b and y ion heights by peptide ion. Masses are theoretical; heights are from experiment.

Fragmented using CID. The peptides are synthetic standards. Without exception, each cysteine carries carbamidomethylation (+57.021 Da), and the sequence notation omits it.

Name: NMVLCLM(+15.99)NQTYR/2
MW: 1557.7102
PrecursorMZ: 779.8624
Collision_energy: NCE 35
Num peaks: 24
246.091 98 b2
338.182 162 y2
345.159 466 b3
439.230 334 y3
458.243 154 b4
471.229 2 y7 2+
551.244 75 y8 2+
567.289 164 y4
607.786 138 y9 2+
618.274 106 b5
657.321 533 y10 2+
681.331 370 y5
722.841 93 y11 2+
731.358 144 b6
828.367 464 y6
878.393 158 b7
941.451 403 y7
992.436 85 b8
1101.482 999 y8
1120.495 223 b9
1214.566 998 y9
1221.542 153 b10
1313.634 194 y10
1384.606 103 b11

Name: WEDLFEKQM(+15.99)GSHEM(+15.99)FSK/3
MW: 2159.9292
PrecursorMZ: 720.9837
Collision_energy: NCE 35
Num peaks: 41
234.145 14 y2
264.628 5 y4 2+
316.129 108 b2
329.149 12 y5 2+
381.213 32 y3
397.679 23 y6 2+
431.156 98 b3
441.195 17 y7 2+
469.705 31 y8 2+
528.249 69 y4
538.756 28 b8 2+
543.223 60 y9 2+
544.240 58 b4
607.252 56 y10 2+
612.274 35 b9 2+
657.291 202 y5
671.300 227 y11 2+
684.300 98 b11 2+
691.309 86 b5
735.821 107 y12 2+
794.350 81 y6
809.355 452 y13 2+
817.351 64 b13 2+
820.351 50 b6
865.897 250 y14 2+
881.382 36 y7
890.869 28 b14 2+
923.411 999 y15 2+
938.404 67 y8
948.446 33 b7
987.932 241 y16 2+
1007.919 106 b16 2+
1076.505 18 b8
1085.439 26 y9
1213.498 15 y10
1223.540 7 b9
1280.562 4 b10
1341.593 2 y11
1367.594 5 b11
1470.635 1 y12
1504.653 1 b12

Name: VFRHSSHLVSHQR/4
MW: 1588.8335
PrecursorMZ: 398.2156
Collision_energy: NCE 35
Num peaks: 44
152.092 5 y2 2+
175.119 60 y1
176.428 7 y4 3+
180.773 10 b4 3+
202.126 3 b3 2+
220.622 177 y3 2+
238.794 14 b6 3+
247.144 32 b2
247.145 32 y6 3+
264.138 263 y4 2+
270.656 158 b4 2+
292.831 126 y7 3+
303.178 358 y2
313.672 185 y5 2+
314.172 185 b5 2+
321.842 29 y8 3+
322.175 81 b8 3+
350.853 146 y9 3+
355.198 176 b9 3+
357.688 80 b6 2+
370.214 185 y6 2+
384.209 669 b10 3+
403.245 104 b3
426.217 367 b7 2+
429.895 114 b11 3+
438.744 223 y7 2+
440.236 135 y3
448.573 229 y11 3+
472.581 65 b12 3+
482.260 153 y8 2+
482.759 667 b8 2+
497.596 999 y12 3+
525.776 122 y9 2+
527.268 494 y4
532.293 131 b9 2+
540.304 102 b4
575.809 22 b10 2+
626.337 109 y5
627.336 43 b5
644.339 30 b11 2+
714.368 29 b6
739.421 36 y6
851.427 5 b7
876.480 5 y7

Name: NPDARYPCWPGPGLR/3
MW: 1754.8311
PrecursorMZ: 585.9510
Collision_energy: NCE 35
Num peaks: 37
173.116 17 y3 2+
175.119 46 y1
212.103 35 b2
221.642 23 y4 2+
250.153 6 y5 2+
288.203 12 y2
298.679 424 y6 2+
327.130 34 b3
345.224 26 y3
359.169 43 b6 2+
391.719 101 y7 2+
398.167 21 b4
407.696 28 b7 2+
442.277 90 y4
471.734 45 y8 2+
487.711 167 b8 2+
499.299 205 y5
520.261 158 y9 2+
554.268 105 b5
580.751 182 b9 2+
596.352 999 y6
601.792 49 y10 2+
629.277 67 b10 2+
657.788 42 b11 2+
679.843 125 y11 2+
715.362 469 y12 2+
717.331 53 b6
772.875 537 y13 2+
782.431 128 y7
791.367 95 b14 2+
814.384 35 b7
821.401 129 y14 2+
942.461 16 y8
974.415 95 b8
1039.514 22 y9
1160.494 67 b9
1314.568 1 b11